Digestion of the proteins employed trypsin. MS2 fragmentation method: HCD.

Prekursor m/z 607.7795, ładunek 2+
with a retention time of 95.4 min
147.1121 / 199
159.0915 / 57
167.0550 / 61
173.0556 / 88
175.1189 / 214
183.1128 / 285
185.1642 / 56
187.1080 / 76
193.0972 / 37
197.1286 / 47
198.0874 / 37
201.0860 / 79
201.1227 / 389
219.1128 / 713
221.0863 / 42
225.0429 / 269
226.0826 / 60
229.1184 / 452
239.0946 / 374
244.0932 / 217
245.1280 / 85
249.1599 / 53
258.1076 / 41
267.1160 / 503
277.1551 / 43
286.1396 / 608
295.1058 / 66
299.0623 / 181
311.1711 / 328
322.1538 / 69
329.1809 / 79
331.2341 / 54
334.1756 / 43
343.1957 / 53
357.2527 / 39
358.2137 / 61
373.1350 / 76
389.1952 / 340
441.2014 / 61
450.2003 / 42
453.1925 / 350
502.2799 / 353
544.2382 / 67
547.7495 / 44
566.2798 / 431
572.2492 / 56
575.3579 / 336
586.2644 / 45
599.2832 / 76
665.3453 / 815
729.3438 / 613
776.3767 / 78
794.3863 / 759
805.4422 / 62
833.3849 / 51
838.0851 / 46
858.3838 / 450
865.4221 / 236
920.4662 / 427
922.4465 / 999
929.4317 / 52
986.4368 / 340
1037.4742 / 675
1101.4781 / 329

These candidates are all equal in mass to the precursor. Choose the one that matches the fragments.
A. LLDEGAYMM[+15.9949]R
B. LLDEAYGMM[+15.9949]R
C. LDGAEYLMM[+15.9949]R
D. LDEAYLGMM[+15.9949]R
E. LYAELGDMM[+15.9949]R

Answer: C
How many b and y ions match? 4 for A, 4 for B, 11 for C, 6 for D and 5 for E.

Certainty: probable
Not ruled out: LDGAEYLM[+15.9949]MR (outside chance)
Assignments (first sequence): y8-CH4SO = 922.45, y5-CH4SO = 665.35, y6-CH4SO = 794.39, y9-CH4SO = 1037.47, y5 = 729.34, b3 = 286.14, b2 = 229.12, y6 = 858.38, y4 = 566.28, a2 = 201.12, y4-CH4SO = 502.28, y3 = 453.19, y3-CH4SO = 389.20, y8 = 986.44, y9 = 1101.48, y7-CH4SO = 865.42, internal DGA = 244.09, y1 = 175.12, internal DGAE = 373.14, y2 = 322.15, y7 = 929.43, internal GAE = 258.11